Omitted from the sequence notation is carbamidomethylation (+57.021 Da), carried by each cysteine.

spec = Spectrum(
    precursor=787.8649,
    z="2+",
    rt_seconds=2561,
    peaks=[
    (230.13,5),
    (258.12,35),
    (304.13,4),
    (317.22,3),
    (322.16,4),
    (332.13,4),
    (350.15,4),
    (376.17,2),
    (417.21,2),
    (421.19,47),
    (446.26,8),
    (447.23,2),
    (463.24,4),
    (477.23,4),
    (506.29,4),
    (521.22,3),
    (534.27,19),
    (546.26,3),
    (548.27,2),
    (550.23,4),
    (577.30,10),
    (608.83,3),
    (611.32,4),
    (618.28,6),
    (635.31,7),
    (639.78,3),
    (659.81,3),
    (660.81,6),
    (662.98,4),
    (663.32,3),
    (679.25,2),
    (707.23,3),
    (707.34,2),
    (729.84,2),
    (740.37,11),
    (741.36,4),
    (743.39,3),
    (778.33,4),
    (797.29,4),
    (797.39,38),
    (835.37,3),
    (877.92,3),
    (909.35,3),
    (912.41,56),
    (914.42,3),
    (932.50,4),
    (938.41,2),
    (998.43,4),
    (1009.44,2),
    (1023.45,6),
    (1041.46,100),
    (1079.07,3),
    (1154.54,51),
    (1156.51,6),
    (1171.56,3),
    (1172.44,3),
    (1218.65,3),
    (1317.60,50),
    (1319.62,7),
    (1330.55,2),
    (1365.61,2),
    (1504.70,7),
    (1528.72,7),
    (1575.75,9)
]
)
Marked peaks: y(3) (317.22) | y(4) (446.26) | y(5) (577.30) | y(6) (740.37) | y(7) (797.39) | y(8) (912.41) | y(9) (1041.46) | y(9)++ (521.22) | y(10) (1154.54) | y(11) (1317.60) | b(2) (258.12) | b(3) (421.19) | b(4) (534.27) | b(5) (663.32) | b(6) (778.33) | b(7) (835.37) | b(8) (998.43) | y(9)-H2O (1023.45) | a(2) (230.13) | internal MEA (332.13) | internal WY (350.15)
Plausible peptides:
- AWYLEDGYMEAVK	0.99
Mods: none
Calculated mass: 1573.7123 Da
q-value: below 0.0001
Protein's organism: Flavobacterium johnsoniae
Measured neutral mass: 1573.715 Da
Residues the ladder does not order: A1-W2, A11-K13

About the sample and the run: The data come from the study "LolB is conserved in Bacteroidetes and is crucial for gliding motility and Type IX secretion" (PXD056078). The material is from Flavobacterium johnsoniae. Protease for the digest: trypsin. MS instrument: timsTOF Pro.